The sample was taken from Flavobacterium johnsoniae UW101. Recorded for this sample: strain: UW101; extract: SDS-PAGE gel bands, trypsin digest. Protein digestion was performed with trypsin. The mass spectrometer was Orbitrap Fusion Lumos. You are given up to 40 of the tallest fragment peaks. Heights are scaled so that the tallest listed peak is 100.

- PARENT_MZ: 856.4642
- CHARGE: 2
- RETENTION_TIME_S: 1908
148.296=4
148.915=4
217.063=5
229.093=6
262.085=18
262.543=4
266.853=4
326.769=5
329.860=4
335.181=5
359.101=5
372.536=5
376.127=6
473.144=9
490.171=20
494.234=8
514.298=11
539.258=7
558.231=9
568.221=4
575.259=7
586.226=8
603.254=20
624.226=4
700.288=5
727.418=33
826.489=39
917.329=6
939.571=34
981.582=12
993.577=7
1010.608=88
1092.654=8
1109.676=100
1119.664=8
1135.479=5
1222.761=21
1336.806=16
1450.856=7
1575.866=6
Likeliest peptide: M(+15.99)NNNIVAIVGRPNVGK (firm)
Formula: C72H126N24O22S | Theoretical neutral mass: 1710.9199 Da | Mass error: -3.5 ppm | Backbone bonds with an ion: 9 of 15 | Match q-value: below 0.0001 | Precursor neutral mass: 1710.914 Da
Interpreted peaks: 514.298 y5, 727.418 y7, 826.489 y8, 939.571 y9, 1010.608 y10, 1109.676 y11, 1222.761 y12, 1336.806 y13, 1450.856 y14, 262.085 b2, 376.127 b3, 490.171 b4, 603.254 b5, 993.577 y10-17, 1092.654 y11-17, 359.101 b3-17, 473.144 b4-17, 539.258 b5-64, 586.226 b5-17, 575.259 a5, 229.093 int(NN)